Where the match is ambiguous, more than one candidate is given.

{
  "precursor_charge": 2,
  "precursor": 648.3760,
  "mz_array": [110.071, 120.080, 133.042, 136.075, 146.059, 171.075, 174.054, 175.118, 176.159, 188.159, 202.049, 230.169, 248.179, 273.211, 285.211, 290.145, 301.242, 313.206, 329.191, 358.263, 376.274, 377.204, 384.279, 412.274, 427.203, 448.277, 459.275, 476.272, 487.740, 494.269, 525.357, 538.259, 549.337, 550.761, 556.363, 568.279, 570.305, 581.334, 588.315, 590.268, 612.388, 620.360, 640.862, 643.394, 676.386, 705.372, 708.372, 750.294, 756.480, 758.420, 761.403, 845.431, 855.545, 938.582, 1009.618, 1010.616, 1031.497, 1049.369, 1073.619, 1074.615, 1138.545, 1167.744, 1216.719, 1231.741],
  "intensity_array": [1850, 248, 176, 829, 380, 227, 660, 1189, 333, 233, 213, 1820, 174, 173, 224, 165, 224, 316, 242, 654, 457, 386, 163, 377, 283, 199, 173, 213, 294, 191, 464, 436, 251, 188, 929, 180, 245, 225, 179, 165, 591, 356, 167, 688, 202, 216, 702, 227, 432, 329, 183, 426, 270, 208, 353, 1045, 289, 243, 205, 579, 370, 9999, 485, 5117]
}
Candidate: [+229.1629]-M[+15.9949]VLSPM[+15.9949]K[+229.1629] (confidence 0.90)
PTMs: a TMT 6/10/11-plex tag on the N-terminus, oxidation on M1, oxidation on M6 and a TMT 6/10/11-plex tag on K7
Elemental formula: C51[13C]8H104N10[15N]2O15S2
Share of listed intensity explained: 20%
Backbone bonds with an ion: 4 of 6
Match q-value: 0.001
From protein: Enoyl reductase (ER) domain-containing protein (NEMVEDRAFT_v1g86996, A7RMP3)
Protein's organism: Nematostella vectensis
Peaks accounted for: 230.169 intact tag, 556.363 y_3-64, 643.394 y_4-64, 358.263 y_1-18, 612.388 b_4-64, 525.357 b_3-64, 376.274 y_1, 756.480 y_5-64, 377.204 b_1, 412.274 b_2-64, 620.360 y_3, 855.545 y_6-64, 476.272 b_2, 676.386 b_4, 448.277 a_2

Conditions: The origin of the sample is Nematostella vectensis. Recorded for this sample: material: decellularized mesoglea (extracellular matrix). Enzyme used for proteolysis: trypsin. The mass spectrometer used for acquisition was Q Exactive.